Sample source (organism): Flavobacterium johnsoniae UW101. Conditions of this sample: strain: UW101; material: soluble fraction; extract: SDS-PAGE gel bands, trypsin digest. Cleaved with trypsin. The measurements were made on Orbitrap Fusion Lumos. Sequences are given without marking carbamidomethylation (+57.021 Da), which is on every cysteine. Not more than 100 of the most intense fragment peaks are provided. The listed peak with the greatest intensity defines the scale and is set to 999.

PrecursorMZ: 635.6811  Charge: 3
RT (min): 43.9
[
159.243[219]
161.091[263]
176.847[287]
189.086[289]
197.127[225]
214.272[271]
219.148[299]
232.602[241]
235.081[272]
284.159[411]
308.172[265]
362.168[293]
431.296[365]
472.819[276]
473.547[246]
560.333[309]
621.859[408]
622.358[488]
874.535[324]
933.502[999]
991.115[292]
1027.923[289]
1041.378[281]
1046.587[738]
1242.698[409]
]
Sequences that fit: {"TSIFVDPVLEMIEGAK(me2)K": "long shot"}
Observed mass: 1904.021 Da
Marked peaks: [(431.296, "y4"), (560.333, "y5 +E"), (933.502, "y8 +EMI"), (1046.587, "y9 +L"), (1242.698, "y11 +PV"), (621.859, "y11(2+)"), (189.086, "b2 +TS"), (284.159, "b3-18"), (161.091, "a2"), (197.127, "int. PV"), (362.168, "int. FVD"), (622.358, "y11(2+) M+1")]